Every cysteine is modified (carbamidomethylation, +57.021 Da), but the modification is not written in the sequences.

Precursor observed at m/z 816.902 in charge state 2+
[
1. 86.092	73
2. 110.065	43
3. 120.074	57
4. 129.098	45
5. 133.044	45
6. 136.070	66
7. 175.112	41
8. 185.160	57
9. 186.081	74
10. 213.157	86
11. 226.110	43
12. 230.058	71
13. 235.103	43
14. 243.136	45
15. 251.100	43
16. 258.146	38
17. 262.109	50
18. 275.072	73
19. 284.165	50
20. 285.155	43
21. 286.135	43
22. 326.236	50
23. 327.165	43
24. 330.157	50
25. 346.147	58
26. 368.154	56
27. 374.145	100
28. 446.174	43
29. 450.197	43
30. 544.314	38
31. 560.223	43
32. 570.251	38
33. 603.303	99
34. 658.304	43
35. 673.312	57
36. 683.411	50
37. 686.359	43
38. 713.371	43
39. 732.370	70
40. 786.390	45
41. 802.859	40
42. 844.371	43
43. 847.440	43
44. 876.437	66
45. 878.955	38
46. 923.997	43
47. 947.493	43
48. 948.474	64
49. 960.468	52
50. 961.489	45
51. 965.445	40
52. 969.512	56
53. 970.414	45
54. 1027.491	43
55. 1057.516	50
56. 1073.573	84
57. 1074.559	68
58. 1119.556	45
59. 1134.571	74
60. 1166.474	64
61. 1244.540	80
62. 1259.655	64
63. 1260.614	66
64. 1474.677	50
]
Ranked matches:
* CNVWILDGDLYHK (confidence 0.90)
Theoretical neutral mass: 1631.7766 Da | Explained intensity: 16% | Backbone bonds with an ion: 5 of 12 | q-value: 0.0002 | Precursor neutral mass: 1631.789 Da | Order taken from the database: C1-V3, G8-K13
Annotated peaks: 133.044: a1, 374.145: b3, 560.223: b4, 673.312: b5, 732.370: y6, 786.390: b6, 960.468: y8, 1073.573: y9, 1259.655: y10

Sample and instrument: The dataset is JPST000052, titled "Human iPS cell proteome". Organism(s): Homo sapiens. Conditions of this sample: strain: 201B7 (induced pluripotent stem cell line); material: cells. Proteins were proteolysed with trypsin. These spectra were measured on TripleTOF 5600.